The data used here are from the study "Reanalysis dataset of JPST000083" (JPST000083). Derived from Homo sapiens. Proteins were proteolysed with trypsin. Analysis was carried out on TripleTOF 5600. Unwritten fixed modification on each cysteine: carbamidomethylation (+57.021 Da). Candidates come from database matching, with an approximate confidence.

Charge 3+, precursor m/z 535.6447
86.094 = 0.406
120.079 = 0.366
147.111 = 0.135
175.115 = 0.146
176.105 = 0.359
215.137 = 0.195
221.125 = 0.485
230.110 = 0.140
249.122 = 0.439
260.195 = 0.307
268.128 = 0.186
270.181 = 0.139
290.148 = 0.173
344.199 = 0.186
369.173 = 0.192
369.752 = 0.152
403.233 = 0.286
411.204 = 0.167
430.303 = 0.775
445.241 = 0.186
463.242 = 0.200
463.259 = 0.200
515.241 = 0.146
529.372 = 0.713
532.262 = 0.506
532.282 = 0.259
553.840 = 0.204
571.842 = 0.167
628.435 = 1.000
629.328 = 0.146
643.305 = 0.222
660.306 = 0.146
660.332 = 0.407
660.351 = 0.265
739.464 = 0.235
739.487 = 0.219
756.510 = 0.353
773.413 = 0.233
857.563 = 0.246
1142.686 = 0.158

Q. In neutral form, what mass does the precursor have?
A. Result 1603.912 Da; calc: (m/z − 1.00728) × 3.

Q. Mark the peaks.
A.
- imm L/I, 86.094
- imm F, 120.079
- y(1), 147.111
- int. TI, 215.137
- a(2), 221.125
- b(2), 249.122
- y(2), 260.195
- int. VGI, 270.181
- b(3)-18, 344.199
- y(4), 430.303
- b(4)-18, 445.241
- b(4), 463.259
- y(5), 529.372
- y(11)^2, 571.842
- y(6), 628.435
- b(6)-18, 629.328
- y(7)-17, 739.464
- y(7), 756.510
- y(11), 1142.686

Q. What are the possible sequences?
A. FTITPSTTQVVGILK [99%]

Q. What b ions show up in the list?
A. b2 and b4.

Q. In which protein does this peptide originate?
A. F-actin-capping protein subunit alpha-2 (CAPZA2, P47755), residues 179 to 193.

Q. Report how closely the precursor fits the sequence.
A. -3.9 ppm, based on a calculated m/z of 535.6468.

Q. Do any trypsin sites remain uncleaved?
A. No missed cleavages.